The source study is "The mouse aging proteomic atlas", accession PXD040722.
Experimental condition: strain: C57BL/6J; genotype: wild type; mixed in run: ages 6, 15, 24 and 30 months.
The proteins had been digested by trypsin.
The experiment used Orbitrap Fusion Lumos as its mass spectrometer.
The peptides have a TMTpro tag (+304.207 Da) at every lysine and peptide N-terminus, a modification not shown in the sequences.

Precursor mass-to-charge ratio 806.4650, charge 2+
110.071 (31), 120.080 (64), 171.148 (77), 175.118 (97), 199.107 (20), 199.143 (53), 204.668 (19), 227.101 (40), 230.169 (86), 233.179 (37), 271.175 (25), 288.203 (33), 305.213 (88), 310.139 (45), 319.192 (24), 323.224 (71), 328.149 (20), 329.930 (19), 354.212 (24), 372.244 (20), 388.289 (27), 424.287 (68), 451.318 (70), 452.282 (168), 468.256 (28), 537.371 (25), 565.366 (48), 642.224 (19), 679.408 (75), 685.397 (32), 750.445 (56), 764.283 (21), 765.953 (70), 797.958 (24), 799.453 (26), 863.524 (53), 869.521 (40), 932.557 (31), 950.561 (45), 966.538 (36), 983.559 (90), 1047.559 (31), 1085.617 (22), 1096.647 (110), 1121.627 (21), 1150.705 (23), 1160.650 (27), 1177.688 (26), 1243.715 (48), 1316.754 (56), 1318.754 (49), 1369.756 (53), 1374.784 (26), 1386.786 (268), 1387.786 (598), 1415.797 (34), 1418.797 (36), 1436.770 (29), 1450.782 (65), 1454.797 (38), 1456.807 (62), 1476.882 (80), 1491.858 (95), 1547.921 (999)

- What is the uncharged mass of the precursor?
  Evaluating 2 × (m/z − 1.00728) gives 1610.915 Da.

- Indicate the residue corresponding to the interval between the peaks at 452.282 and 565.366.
  Gap 113.084: leucine or isoleucine (L/I), residue mass 113.084.

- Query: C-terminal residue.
  Arginine [R].

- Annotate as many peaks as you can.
  175.118  y1 +R
288.203  y2 +I
1047.559  y9
1160.650  y10 +L
452.282  b1 +F
565.366  b2 +L
679.408  b3 +N
750.445  b4 +A
863.524  b5 +L
950.561  b6 +S
1177.688  b8 +LN
271.175  y2-NH3
685.397  y6-CH4SO
869.521  y8-CH4SO
983.559  y9-CH4SO
1096.647  y10-CH4SO
932.557  b6-H2O
424.287  a1
537.371  a2
120.080  Imm-F
305.213  tag ion

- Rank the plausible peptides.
  FLNALSLNM[Oxidation]IR
Conf.: 99%

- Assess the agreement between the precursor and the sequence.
  Calculated m/z 806.4642 implies an error of +1.0 ppm.